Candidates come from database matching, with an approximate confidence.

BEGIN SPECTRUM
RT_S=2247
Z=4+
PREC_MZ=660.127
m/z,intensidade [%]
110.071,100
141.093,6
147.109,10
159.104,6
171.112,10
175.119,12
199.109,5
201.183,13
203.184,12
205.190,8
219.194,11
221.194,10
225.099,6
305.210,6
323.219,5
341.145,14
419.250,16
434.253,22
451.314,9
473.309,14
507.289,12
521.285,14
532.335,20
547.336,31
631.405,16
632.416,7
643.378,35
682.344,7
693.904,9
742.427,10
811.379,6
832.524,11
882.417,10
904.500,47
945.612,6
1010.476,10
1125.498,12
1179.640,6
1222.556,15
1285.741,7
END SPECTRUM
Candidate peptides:
  (itraq8)-NLVTGDHIPTPQDLPQRK(itraq8) - 99%
PTMs: an iTRAQ 8-plex tag on the N-terminus and an iTRAQ 8-plex tag on K18 | Chemical formula: C102[13C]14H193N33[15N]2O34 | Theoretical neutral mass: 2636.4860 Da | Share of listed intensity explained: 59% | Backbone bonds with an ion: 11 of 17 | Protein match: Alpha-endosulfine (ENSA, A0A8C2N9V9) | Protein positions: 112-129
Identified fragments:
  110.07 H immonium
  904.50 b6
  643.38 y8++
  532.34 b2
  631.41 b3
  419.25 b1
  521.29 b7++
  341.15 int. PQD
  473.31 y5++
  832.52 y4
  742.43 y10++
  171.11 int. PT-CO
  693.90 y9++
  451.31 y1
  1285.74 y8
  945.61 y5
  305.21 tag ion
  199.11 int. PT

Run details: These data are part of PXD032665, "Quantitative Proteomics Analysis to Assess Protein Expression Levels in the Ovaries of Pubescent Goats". This one is from Capra hircus. Experimental condition: strain: Anhui white goat; material: ovary; itraq mix: prepubertal and pubertal ovaries. The digest was prepared with trypsin. Acquisition was done on Q Exactive HF.